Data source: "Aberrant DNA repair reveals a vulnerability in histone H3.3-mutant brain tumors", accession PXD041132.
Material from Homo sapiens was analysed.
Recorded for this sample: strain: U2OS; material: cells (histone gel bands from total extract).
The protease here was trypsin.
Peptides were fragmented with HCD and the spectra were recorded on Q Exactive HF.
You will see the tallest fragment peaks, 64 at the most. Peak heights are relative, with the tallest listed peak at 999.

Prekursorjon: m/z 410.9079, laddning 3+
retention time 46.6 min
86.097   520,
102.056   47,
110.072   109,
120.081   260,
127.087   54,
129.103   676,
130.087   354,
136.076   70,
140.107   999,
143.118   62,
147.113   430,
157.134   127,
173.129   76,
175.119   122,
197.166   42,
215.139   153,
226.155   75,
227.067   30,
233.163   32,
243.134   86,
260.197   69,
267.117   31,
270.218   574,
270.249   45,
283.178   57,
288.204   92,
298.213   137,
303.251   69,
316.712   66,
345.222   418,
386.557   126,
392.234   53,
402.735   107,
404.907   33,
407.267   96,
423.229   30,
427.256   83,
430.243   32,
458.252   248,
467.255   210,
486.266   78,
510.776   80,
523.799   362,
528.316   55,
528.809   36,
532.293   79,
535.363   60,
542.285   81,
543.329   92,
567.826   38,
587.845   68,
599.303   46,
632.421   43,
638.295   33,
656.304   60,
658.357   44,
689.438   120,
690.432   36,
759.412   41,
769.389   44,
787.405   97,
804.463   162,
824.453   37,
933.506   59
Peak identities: 147.113 = y1 +K, 260.197 = y2 +L, 407.267 = y3 +F, 535.363 = y4 +K, 632.421 = y5 +P, 316.712 = y5(2+), 689.438 = y6 +G, 345.222 = y6(2+), 804.463 = y7 +D, 402.735 = y7(2+), 933.506 = y8 +E, 467.255 = y8(2+), 523.799 = y9(2+) +L, 298.213 = b2 +K(prop)L, 427.256 = b3 +E, 542.285 = b4 +D, 599.303 = b5 +G, 824.453 = b7 +PK, 486.266 = b8(2+) +F, 129.103 = y1-H2O, 130.087 = y1-NH3, 458.252 = y8-H2O(2+), 157.134 = a1, 270.218 = a2, 404.907 = parent-H2O(3+), 215.139 = LE-CO internal, 226.155 = PK internal, 243.134 = LE internal, 283.178 = GPK internal, 430.243 = GPKF internal, 86.097 = immonium L/I, 102.056 = immonium E, 120.081 = immonium F
Suggested sequence: K(prop)LEDGPKFLK [leaning]; alternatively (prop)-KLEDGPKFLK [doubtful]
The fragments leave the site open.
Observed mass: 1229.702 Da